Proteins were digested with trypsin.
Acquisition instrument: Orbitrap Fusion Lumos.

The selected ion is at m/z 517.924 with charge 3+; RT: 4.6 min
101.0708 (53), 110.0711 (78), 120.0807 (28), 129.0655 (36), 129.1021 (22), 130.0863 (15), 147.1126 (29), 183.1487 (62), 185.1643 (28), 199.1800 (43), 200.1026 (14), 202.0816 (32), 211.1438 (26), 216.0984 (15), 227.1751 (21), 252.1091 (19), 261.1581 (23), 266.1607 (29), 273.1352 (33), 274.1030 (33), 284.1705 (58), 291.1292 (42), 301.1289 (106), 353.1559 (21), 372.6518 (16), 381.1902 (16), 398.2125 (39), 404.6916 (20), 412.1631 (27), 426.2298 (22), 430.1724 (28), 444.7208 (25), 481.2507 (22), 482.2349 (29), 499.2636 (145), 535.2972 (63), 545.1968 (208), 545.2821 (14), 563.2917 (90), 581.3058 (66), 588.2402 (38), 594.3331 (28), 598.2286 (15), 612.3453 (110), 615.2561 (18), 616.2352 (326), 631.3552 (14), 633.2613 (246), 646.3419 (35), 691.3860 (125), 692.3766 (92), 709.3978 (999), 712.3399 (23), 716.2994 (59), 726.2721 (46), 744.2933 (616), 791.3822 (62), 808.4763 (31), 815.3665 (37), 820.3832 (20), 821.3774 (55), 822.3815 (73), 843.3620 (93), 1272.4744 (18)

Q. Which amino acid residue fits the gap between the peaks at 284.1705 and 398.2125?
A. Spacing 114.0420 -> asparagine (N), residue mass 114.0429.

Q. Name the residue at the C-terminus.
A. K (lysine).

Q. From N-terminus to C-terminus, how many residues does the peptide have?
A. Residues: 13.

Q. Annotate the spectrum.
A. [(147.11, "y1"), (284.17, "y2"), (398.21, "y3"), (499.26, "y4"), (612.35, "y5"), (709.40, "y6"), (301.13, "b2"), (430.17, "b3"), (545.20, "b4"), (616.24, "b5"), (744.29, "b6"), (372.65, "b6++"), (843.36, "b7"), (129.10, "y1-H2O"), (130.09, "y1-NH3"), (266.16, "y2-H2O"), (381.19, "y3-NH3"), (481.25, "y4-H2O"), (482.23, "y4-NH3"), (594.33, "y5-H2O"), (691.39, "y6-H2O"), (692.38, "y6-NH3"), (412.16, "b3-H2O"), (598.23, "b5-H2O"), (273.14, "a2"), (588.24, "a5"), (716.30, "a6"), (815.37, "a7"), (183.15, "int(PL-CO)"), (200.10, "int(AQ)"), (211.14, "int(PL)"), (216.10, "int(TN)"), (252.11, "int(NH)"), (353.16, "int(TNH)"), (563.29, "int(PLTNH)"), (101.07, "Imm-Q"), (110.07, "Imm-H")]

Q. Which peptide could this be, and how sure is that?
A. HYEDAQVPLTNHK
How sure: 99%

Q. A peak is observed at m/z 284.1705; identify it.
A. The ion y2 gives the peak at m/z 284.1705; it corresponds to the last 2 residues (HK), charge 1+.

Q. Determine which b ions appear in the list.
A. b2, b3, b4, b5, b6 and b7.

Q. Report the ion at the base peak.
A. The ion at m/z 709.3978 is y6, corresponding to the last 6 residues (PLTNHK), charge 1+.